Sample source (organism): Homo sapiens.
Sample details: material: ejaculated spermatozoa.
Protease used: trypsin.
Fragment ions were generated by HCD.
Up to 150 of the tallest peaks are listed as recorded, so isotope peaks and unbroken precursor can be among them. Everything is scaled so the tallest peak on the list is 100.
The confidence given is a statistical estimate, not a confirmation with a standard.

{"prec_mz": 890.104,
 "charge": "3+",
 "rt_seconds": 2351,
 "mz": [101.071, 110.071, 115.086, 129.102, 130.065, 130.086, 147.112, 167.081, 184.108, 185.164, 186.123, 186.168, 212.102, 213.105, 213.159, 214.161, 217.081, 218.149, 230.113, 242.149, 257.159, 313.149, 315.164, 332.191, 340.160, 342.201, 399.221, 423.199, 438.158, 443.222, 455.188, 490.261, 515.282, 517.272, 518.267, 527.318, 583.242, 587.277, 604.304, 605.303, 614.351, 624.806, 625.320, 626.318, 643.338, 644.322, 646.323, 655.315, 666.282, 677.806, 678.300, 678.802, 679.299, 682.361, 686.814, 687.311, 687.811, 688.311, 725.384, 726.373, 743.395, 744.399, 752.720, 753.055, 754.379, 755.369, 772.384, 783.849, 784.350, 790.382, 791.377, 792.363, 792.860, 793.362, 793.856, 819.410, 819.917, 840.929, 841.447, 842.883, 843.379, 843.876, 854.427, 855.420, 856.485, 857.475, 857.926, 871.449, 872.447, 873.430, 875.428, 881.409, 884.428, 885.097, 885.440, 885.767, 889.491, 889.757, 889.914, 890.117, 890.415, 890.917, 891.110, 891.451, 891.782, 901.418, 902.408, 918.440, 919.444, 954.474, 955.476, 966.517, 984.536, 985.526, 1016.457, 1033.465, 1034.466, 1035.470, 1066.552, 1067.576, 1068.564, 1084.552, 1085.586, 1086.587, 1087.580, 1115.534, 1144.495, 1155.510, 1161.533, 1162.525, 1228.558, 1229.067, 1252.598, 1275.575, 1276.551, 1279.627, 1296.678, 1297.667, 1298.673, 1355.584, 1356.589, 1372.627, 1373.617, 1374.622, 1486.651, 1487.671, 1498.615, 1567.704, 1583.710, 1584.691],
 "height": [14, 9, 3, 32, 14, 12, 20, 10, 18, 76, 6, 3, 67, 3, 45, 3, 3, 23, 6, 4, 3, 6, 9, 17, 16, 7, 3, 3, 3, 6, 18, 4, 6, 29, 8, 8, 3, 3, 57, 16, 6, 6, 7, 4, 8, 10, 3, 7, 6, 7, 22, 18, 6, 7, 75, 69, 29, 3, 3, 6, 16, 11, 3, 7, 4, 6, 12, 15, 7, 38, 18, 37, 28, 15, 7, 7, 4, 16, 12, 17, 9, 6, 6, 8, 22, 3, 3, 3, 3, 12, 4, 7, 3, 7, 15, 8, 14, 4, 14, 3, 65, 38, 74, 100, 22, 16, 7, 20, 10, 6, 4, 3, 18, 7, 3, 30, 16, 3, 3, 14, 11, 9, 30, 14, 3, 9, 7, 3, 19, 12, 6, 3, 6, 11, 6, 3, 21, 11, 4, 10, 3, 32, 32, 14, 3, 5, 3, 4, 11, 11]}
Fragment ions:
mz,ion
101.071,imm Q
129.102,y1-H2O
130.086,y1-NH3
147.112,y1
184.108,int(PN-CO)
185.164,a2
186.123,int(GK)
186.168,a2 13C
212.102,int(PN)
213.105,int(PN) 13C
213.159,b2
214.161,b2 13C
217.081,int(SQ[+0.9840])
218.149,y2
230.113,int(QT)
242.149,int(IQ)
313.149,int(TPN)
315.164,y3-NH3
332.191,y3
340.160,int(PNQ)
342.201,b3
399.221,b4
423.199,int(PNPN)
443.222,y4-NH3
455.188,int(PNQD)
517.272,y5
527.318,b5
583.242,int(PNQDQ)
587.277,y6-NH3
604.304,y6
605.303,y6 13C
614.351,b6
666.282,int(PNPNQD)
677.806,y12-H2O++
678.300,y12-NH3++
678.802,y12-NH3++ 13C
679.299,y12-NH3++ 13C2
686.814,y12++
687.311,y12++ 13C
687.811,y12++ 13C2
688.311,y12++ 13C3
725.384,b7-H2O
726.373,b7-NH3
743.395,b7
744.399,b7 13C
754.379,b14++
783.849,y14-NH3++
784.350,y14-NH3++ 13C
790.382,y7
792.363,y14++
792.860,y14++ 13C
793.362,y14++ 13C2
842.883,y15++
843.379,y15++ 13C
843.876,y15++ 13C2
856.485,b8
884.428,prec-NH3+++
901.418,y8-NH3
918.440,y8
919.444,y8 13C
966.517,b9-H2O
984.536,b9
1033.465,y9
1034.466,y9 13C
1035.470,y9 13C2
1067.576,b10-H2O
1068.564,b10-NH3
1085.586,b10
1086.587,b10 13C
1144.495,y10-NH3
1161.533,y10
1228.558,y22++
1229.067,y22++ 13C
1252.598,b23-H2O++
1275.575,y11
1296.678,b12
1355.584,y12-NH3
1356.589,y12-NH3 13C
1372.627,y12
1486.651,y13
1583.710,y14
Proposed peptide: LVEGKSQ[+0.9840]IQTPNPNQDQWSGQNAK
Confidence in the match: 0.99
PTMs: deamidation on Q7 | Formula: C113H178N34O41 | Calculated monoisotopic mass: 2667.2889 Da | Intensity explained: 63% | Source protein: Semenogelin-2 (SEMG2, Q02383) | Location: 501-524 | Taxon: Homo sapiens | Order taken from the database: L1-V2, G20-Q21